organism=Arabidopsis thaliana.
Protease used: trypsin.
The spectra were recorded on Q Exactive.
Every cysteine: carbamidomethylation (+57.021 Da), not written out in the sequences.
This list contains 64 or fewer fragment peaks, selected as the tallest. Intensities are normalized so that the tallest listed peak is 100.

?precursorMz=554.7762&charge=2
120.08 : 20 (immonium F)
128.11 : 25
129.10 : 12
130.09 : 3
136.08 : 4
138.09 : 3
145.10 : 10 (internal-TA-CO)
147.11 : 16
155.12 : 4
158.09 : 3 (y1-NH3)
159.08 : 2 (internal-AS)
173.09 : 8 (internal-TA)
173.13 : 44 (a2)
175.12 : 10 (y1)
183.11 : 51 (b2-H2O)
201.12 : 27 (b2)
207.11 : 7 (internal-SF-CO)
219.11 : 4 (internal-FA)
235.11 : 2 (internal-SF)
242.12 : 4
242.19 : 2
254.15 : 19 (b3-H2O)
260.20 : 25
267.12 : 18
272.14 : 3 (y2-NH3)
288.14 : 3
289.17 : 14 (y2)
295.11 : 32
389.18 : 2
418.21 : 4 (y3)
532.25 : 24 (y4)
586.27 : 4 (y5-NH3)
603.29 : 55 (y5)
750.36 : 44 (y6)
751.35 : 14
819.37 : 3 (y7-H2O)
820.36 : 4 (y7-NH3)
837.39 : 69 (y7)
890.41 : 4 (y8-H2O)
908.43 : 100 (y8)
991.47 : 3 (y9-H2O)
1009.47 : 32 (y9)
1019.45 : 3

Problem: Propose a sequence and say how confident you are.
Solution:
1. VTASFANENR	99%

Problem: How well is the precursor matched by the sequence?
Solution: The error is +6.3 ppm relative to the theoretical m/z of 554.7727.